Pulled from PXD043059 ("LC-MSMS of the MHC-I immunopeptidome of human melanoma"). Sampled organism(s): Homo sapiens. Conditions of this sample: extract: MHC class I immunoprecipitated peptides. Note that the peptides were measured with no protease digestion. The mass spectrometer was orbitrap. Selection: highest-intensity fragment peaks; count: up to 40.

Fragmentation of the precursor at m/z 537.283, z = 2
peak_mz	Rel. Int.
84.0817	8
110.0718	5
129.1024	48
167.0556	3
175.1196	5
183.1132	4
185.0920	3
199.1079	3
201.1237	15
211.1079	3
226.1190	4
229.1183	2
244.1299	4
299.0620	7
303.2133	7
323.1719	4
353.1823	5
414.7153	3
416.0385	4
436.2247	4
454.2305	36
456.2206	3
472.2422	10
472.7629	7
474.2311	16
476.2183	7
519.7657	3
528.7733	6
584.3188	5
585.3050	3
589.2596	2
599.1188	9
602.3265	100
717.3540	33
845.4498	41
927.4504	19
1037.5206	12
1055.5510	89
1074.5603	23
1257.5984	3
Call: EVKDPSDRK
ID confidence: 0.99
Calculated mass: 1072.5513 Da
Share of listed intensity explained: 63%
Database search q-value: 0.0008
From protein: Zinc finger CCCH domain-containing protein 18 (ZC3H18, Q86VM9)
Measured neutral mass: 1072.551 Da
Order taken from the database: P5-D7
Fragment annotation: Imm-K-NH3 = 84.0817 | y1-H2O = 129.1024 | int(PS) = 185.0920 | a2 = 201.1237 | b2-H2O = 211.1079 | b2 = 229.1183 | int(KD) = 244.1299 | y2 = 303.2133 | y7-NH3++ = 414.7153 | b4-H2O = 454.2305 | int(PSDR) = 456.2206 | b4 = 472.2422 | y8++ = 472.7629 | precursor-NH3++ = 528.7733 | y5-H2O = 584.3188 | y5-NH3 = 585.3050 | y5 = 602.3265 | y6 = 717.3540 | y7 = 845.4498 | b8 = 927.4504